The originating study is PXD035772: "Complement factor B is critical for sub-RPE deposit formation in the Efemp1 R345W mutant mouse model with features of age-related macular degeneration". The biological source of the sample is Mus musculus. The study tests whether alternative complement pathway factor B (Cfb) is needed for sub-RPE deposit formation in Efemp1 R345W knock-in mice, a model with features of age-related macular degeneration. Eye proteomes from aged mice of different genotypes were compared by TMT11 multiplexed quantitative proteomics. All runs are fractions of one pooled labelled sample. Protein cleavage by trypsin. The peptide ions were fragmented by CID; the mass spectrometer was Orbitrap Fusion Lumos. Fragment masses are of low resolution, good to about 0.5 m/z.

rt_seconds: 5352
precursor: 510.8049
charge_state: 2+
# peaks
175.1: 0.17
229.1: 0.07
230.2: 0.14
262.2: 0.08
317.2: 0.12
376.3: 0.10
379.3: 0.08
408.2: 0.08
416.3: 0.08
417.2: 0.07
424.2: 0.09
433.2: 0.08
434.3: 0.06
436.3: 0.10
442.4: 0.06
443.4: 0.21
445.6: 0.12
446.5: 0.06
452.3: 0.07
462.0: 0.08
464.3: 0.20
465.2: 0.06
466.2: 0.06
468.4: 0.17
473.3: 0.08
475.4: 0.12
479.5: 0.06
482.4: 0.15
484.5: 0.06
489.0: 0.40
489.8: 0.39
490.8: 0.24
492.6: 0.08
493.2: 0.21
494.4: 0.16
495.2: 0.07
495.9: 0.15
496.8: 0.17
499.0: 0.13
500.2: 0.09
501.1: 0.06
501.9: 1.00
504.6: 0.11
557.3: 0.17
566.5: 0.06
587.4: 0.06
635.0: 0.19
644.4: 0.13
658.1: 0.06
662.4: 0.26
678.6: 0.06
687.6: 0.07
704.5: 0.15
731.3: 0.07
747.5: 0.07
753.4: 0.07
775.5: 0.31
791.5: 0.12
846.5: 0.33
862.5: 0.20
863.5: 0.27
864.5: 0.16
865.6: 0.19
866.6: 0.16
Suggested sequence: (tmt)-SFPTIAR
ID confidence: 98%
Modifications: a TMT 6/10/11-plex tag on the N-terminus; Chemical formula: C44[13C]4H78N11[15N]O12; Error: -1.4 ppm; Explained intensity: 34%; Backbone bonds with an ion: 5 of 6; Organism: Mus musculus; Stretches of unproven order: P3-T4
Annotated peaks: 175.1 (y1) | 229.1 (y2-NH3) | 317.2 (b1) | 436.3 (a2) | 442.4 (y4-H2O) | 464.3 (b2) | 465.2 (b2 M+1) | 501.9 (prec-H2O++) | 557.3 (y5) | 644.4 (b4-H2O) | 662.4 (b4) | 704.5 (y6) | 747.5 (a5) | 775.5 (b5) | 846.5 (b6)